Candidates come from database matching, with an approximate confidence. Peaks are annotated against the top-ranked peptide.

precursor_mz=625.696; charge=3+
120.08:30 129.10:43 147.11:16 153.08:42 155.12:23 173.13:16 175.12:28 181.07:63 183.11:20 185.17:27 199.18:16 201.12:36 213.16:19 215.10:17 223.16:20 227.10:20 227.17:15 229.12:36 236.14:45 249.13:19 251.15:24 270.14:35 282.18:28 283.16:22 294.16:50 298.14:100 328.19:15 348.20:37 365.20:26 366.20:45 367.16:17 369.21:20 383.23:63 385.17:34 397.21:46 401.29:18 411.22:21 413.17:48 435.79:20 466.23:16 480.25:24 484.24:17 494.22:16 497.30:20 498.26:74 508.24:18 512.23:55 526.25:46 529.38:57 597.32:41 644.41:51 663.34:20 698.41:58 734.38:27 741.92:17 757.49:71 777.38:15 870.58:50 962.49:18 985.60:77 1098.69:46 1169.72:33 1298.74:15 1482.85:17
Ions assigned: 175.12 is y1, 401.29 is y3, 529.38 is y4, 644.41 is y5, 757.49 is y6, 870.58 is y7, 435.79 is y7++, 985.60 is y8, 1098.69 is y9, 1169.72 is y10, 698.41 is y12++, 1482.85 is y13, 741.92 is y13++, 181.07 is b1, 294.16 is b2, 777.38 is b7, 153.08 is a1, 298.14 is int. PEA, 385.17 is int. SPEA, 411.22 is int. PEAL, 526.25 is int. PEALD
Putative peptide: [+43.0058]-HLVSPEALDLLDKLLR
Reliability: near certain, 99%
Monoisotopic mass: 1874.0625 Da | Intensity explained: 43% | Backbone bonds with an ion: 13 of 15 | Source protein: Casein kinase II subunit alpha' (CSNK2A2, P19784)

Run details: The sample under study is from Homo sapiens. Conditions of this sample: clinical group: histologically normal; time: fetal; material: testis; extract: basic reversed-phase peptide fractionation; method: basic reversed-phase fractionation, LTQ Orbitrap Elite; fraction: 02. Cleaved with trypsin. Ions fragmented via HCD.